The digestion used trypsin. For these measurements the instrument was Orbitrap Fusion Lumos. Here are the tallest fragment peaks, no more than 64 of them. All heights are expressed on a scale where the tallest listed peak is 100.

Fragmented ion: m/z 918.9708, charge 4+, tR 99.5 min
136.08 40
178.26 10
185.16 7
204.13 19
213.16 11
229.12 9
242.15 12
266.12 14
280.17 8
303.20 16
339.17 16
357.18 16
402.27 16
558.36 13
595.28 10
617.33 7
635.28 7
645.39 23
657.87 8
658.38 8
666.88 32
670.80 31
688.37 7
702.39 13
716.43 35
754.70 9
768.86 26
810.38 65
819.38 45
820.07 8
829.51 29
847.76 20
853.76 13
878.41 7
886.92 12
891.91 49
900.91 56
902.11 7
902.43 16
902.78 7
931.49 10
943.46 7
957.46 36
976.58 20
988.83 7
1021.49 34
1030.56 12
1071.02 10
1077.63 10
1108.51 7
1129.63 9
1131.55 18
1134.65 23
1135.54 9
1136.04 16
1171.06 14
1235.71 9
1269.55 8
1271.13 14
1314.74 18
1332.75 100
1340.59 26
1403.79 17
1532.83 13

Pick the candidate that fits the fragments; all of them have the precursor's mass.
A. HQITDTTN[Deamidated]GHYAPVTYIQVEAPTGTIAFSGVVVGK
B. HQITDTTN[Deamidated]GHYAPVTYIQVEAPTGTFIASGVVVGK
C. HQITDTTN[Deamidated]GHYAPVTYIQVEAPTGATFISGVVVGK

Which one? B, HQITDTTN[Deamidated]GHYAPVTYIQVEAPTGTFIASGVVVGK.

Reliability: fairly confident
Fragment ions: 136.08 immonium Y; 204.13 y2; 229.12 int. VE; 242.15 int. QI; 266.12 b2; 303.20 y3; 339.17 int. QVE-H2O; 357.18 int. QVE; 402.27 y4; 558.36 y6; 595.28 b5; 617.33 int. PTGTFI; 635.28 b11^2; 645.39 y7; 657.87 y14-H2O^2; 658.38 y14-H2O^2 13C; 666.88 y14^2; 670.80 b12^2; 702.39 y15^2; 716.43 y8; 768.86 b14^2; 810.38 b15-H2O^2; 819.38 b15^2; 829.51 y9; 891.91 b16-H2O^2; 900.91 b16^2; 957.46 b17^2; 976.58 y10; 1021.49 b18^2; 1071.02 b19^2; 1077.63 y11; 1134.65 y12; 1135.54 b20^2; 1136.04 b20^2 13C; 1171.06 b21^2; 1235.71 y13; 1269.55 b11; 1314.74 y14-H2O; 1332.75 y14; 1340.59 b12; 1403.79 y15; 1532.83 y16